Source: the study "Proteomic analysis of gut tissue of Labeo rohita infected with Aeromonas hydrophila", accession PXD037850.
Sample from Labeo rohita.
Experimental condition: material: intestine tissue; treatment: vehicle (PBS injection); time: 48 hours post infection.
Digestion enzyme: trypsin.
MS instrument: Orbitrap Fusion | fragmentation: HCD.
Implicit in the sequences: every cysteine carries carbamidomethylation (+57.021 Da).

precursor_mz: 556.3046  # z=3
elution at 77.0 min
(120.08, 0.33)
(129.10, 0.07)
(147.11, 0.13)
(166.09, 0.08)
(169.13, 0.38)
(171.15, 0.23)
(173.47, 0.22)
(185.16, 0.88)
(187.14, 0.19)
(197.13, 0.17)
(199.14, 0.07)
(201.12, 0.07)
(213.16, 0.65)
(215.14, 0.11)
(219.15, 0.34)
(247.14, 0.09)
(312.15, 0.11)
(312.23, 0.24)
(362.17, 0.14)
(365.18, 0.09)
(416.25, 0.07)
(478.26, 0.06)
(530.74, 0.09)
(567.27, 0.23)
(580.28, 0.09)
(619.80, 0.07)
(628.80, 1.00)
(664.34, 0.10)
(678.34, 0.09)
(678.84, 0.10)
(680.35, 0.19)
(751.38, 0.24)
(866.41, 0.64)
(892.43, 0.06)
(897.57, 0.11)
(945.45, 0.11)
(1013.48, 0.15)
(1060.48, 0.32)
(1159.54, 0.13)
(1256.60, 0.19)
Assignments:
mz,ion
147.11,y1 +K
365.18,y3 +SM
478.26,y4 +L
664.34,y5 +W
945.45,y8 +GSH
1060.48,y9 +D
530.74,y9(2+)
1159.54,y10 +V
580.28,y10(2+)
1256.60,y11 +P
628.80,y11(2+)
678.34,y12(2+) +V
213.16,b2 +VL
312.23,b3 +V
129.10,y1-H2O
619.80,y11-H2O(2+)
185.16,a2
169.13,internal VP-CO
171.15,internal VV-CO
197.13,internal VP
199.14,internal VV
201.12,internal LS
312.15,internal PVD
678.84,y12(2+) 13C
Match: VLVVPVDGSHWLSMK
Reliability: firm, 99%
Could also be: none in contention
Mods: none
Formula: C77H123N19O20S
Calculated mass: 1665.8912 Da
Precursor error: +0.4 ppm
Bonds covered: 10 of 14